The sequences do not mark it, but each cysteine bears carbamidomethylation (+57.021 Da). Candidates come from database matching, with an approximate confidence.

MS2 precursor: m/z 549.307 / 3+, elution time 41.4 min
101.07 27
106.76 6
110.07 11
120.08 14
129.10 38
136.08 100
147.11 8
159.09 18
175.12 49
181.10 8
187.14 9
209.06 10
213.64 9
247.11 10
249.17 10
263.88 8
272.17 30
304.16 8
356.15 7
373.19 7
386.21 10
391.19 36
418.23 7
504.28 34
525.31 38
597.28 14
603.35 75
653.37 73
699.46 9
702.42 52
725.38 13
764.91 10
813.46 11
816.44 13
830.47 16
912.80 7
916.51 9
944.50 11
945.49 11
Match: LRSPAQYQVVLSER
Probability correct: 0.99
Modified residues: none
Monoisotopic mass: 1644.8948 Da
Matched intensity: 67%
Bond coverage: 9 of 13
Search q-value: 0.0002
Species: Homo sapiens
Residues whose order the peaks leave open: L1-A5
Fragment matches: 175.12 (y1); 304.16 (y2); 391.19 (y3); 504.28 (y4); 603.35 (y5); 702.42 (y6); 830.47 (y7); 525.31 (b5); 653.37 (b6); 816.44 (b7); 944.50 (b8); 373.19 (y3-H2O); 813.46 (y7-NH3); 916.51 (a8); 101.07 (immonium Q); 136.08 (immonium Y)

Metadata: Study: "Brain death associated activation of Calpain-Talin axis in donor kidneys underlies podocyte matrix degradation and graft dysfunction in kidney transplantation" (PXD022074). The sample was obtained from Homo sapiens. Experimental condition: run type: fraction series; material: kidney cortex biopsy, pooled; fraction: gel slice 13. Proteins were cut into peptides with trypsin. The instrument used was Q Exactive HF.